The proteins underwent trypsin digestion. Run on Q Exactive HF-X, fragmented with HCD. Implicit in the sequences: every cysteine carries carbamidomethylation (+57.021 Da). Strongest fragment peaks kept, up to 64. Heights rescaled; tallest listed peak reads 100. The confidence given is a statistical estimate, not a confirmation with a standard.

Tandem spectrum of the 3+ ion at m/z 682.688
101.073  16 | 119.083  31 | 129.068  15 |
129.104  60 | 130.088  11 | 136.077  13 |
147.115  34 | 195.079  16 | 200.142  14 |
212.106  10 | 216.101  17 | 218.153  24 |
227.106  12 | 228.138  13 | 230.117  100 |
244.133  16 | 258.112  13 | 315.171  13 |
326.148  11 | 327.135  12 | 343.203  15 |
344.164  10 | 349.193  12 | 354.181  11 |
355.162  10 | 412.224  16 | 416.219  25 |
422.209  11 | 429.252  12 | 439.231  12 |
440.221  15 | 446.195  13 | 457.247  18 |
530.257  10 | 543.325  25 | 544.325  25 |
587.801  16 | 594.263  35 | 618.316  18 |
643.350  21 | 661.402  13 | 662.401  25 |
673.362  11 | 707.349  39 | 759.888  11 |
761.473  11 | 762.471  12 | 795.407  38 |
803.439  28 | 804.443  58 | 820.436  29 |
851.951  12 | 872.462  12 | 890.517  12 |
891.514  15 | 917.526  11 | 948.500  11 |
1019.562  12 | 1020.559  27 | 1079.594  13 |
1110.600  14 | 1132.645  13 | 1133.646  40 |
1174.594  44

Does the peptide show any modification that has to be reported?
Yes, oxidation on M16.

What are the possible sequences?
AGTNLADKTPEQLLNM[Oxidation]DAK
Estimated confidence: 0.99

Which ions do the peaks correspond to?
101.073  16 a2 | 119.083  31 unknown | 129.068  15 b2 |
129.104  60 y1-H2O | 130.088  11 y1-NH3 | 136.077  13 unknown |
147.115  34 y1 | 195.079  16 unknown | 200.142  14 y2-H2O |
212.106  10 b3-H2O | 216.101  17 internal-TN | 218.153  24 y2 |
227.106  12 internal-PE | 228.138  13 internal-NL | 230.117  100 b3 |
244.133  16 internal-DK | 258.112  13 internal-EQ | 315.171  13 y3-H2O |
326.148  11 b4-H2O | 327.135  12 b4-NH3 | 343.203  15 unknown |
344.164  10 b4 | 349.193  12 unknown | 354.181  11 y6++ |
355.162  10 unknown | 412.224  16 unknown | 416.219  25 y4-CH4SO |
422.209  11 unknown | 429.252  12 a5 | 439.231  12 unknown |
440.221  15 b5-NH3 | 446.195  13 unknown | 457.247  18 b5 |
530.257  10 unknown | 543.325  25 unknown | 544.325  25 unknown |
587.801  16 y10++ | 594.263  35 y5 | 618.316  18 unknown |
643.350  21 y6-CH4SO | 661.402  13 unknown | 662.401  25 unknown |
673.362  11 unknown | 707.349  39 y6 | 759.888  11 y13++ |
761.473  11 unknown | 762.471  12 unknown | 795.407  38 y14++ |
803.439  28 unknown | 804.443  58 unknown | 820.436  29 y7 |
851.951  12 y15++ | 872.462  12 b9 | 890.517  12 unknown |
891.514  15 unknown | 917.526  11 unknown | 948.500  11 y8 |
1019.562  12 unknown | 1020.559  27 unknown | 1079.594  13 unknown |
1110.600  14 y10-CH4SO | 1132.645  13 unknown | 1133.646  40 unknown |
1174.594  44 y10

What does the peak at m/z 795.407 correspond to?
Peak m/z 795.407 -> y14++: the last 14 residues (ADKTPEQLLNMDAK), charge 2+.

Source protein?
Probable manganese-dependent inorganic pyrophosphatase (ppaC, A0AAW9JYZ6, Carnobacterium maltaromaticum), residues 187 to 205.